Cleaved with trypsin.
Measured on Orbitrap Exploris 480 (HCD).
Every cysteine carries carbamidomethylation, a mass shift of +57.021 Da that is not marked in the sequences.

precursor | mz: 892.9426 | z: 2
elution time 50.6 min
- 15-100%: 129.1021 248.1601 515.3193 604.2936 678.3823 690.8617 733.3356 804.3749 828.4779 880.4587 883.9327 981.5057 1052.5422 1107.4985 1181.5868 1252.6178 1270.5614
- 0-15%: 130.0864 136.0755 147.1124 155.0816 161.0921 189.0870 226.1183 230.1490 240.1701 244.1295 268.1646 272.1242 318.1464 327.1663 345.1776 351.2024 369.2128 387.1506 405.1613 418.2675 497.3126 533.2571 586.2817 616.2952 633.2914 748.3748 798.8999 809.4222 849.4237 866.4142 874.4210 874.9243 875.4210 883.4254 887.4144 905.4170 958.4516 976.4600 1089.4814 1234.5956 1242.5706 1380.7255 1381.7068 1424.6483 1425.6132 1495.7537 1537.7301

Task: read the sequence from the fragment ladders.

Precursor neutral mass is 1783.871 Da (m/z 892.9426, charge state 2+).

Start at 19.018 (water plus a proton) and follow the y series from the C-terminus:
y1 147.1124: +128.0946 = K
y2 248.1601: +101.0477 = T
y4 418.2675: +170.1074 = a gap that could be A + V, or G + L/I
y5 515.3193: +97.0518 = P
y6 678.3823: +163.0630 = Y
y7 809.4222: +131.0399 = M
y8 880.4587: +71.0365 = A
y9 981.5057: +101.0470 = T
y10 1052.5422: +71.0365 = A
y11 1181.5868: +129.0446 = E
y12 1252.6178: +71.0310 = A
y13 1380.7255: +128.1077 = K
y14 1495.7537: +115.0282 = D
Going from the last y ion to the whole peptide (MH+): 289.12 = a gap of unknown composition

For the b series, read from the N-terminus and start from a proton (1.007):
b2 189.0870: +188.0797 = a gap that could be G + M, or S + T
b4 405.1613: +216.0743 = a gap that could be D + T, or E + S
b5 533.2571: +128.0958 = K
b6 604.2936: +71.0365 = A
b7 733.3356: +129.0420 = E
b8 804.3749: +71.0393 = A
b9 905.4170: +101.0421 = T
b10 976.4600: +71.0430 = A
b11 1107.4985: +131.0385 = M
b12 1270.5614: +163.0629 = Y
b14 1424.6483: +154.0869 = a gap that could be G + P
b15 1537.7301: +113.0818 = L/I
How far from the last b ion to MH+ minus water? 229.14 = a gap that could be K + T

From b 189.0870, y 1495.7537 and the neutral mass: 101.04 = T
From b 1424.6483, y 418.2675 and the neutral mass: 57.03 = G

Combined: <gap 188.0797>TDKAEATAMYPGLTK. These steps give only the mass of each gap. Mass does not tell L from I, so L stands for either.

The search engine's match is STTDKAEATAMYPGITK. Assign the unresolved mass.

- ST: calculated 188.080, observed 188.0797
Calculated mass 1783.866 Da; observed 1783.871 Da.

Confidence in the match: near certain
What each peak is:
147.1124: y1 +K
248.1601: y2 +T
418.2675: y4 +GI
515.3193: y5 +P
678.3823: y6 +Y
809.4222: y7 +M
880.4587: y8 +A
981.5057: y9 +T
1052.5422: y10 +A
1181.5868: y11 +E
1252.6178: y12 +A
1380.7255: y13 +K
690.8617: y13++
1495.7537: y14 +D
748.3748: y14++
798.8999: y15++ +T
849.4237: y16++ +T
189.0870: b2 +ST
405.1613: b4 +TD
533.2571: b5 +K
604.2936: b6 +A
733.3356: b7 +E
804.3749: b8 +A
905.4170: b9 +T
976.4600: b10 +A
1107.4985: b11 +M
1270.5614: b12 +Y
1424.6483: b14 +PG
1537.7301: b15 +I
129.1021: y1-H2O
130.0864: y1-NH3
230.1490: y2-H2O
497.3126: y5-H2O
272.1242: b3-H2O
387.1506: b4-H2O
586.2817: b6-H2O
887.4144: b9-H2O
958.4516: b10-H2O
1089.4814: b11-H2O
161.0921: a2
1242.5706: a12
883.9327: parent-H2O++
155.0816: int PG
244.1295: int DK
268.1646: int PGI
318.1464: int YPG
327.1663: int TDK-H2O
345.1776: int TDK
369.2128: int PGIT
136.0755: Imm-Y